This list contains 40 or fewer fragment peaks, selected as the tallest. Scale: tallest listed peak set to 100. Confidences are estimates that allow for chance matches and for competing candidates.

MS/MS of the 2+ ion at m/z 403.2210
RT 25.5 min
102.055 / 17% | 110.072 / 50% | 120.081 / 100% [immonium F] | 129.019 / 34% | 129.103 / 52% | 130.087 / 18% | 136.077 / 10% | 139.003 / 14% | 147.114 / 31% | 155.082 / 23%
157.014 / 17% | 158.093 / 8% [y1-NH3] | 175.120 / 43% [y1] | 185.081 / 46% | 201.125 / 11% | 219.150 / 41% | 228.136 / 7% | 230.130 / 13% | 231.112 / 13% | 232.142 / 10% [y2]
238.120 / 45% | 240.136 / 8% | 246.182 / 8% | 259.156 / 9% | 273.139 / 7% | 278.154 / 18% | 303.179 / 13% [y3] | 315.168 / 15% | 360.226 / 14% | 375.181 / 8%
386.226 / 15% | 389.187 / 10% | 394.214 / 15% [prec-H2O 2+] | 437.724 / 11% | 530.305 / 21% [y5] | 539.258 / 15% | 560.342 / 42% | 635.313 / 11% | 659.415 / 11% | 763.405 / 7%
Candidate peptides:
* QFNLAGR | 0.95
Formula: C35H56N12O10 | Calculated mass: 804.4242 Da | Matched intensity: 24% | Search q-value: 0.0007 | Source protein: ATP-dependent clpX-like chaperone, mitochondrial (MCX1, P38323) | Location: 117-123 | Measured neutral mass: 804.427 Da

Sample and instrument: The sample analysed here came from Saccharomyces cerevisiae. Conditions of this sample: material: mitochondria; genotype: wild type; method: Orbitrap Exploris 480, DDA positive mode. Digestion enzyme: trypsin. These are HCD spectra.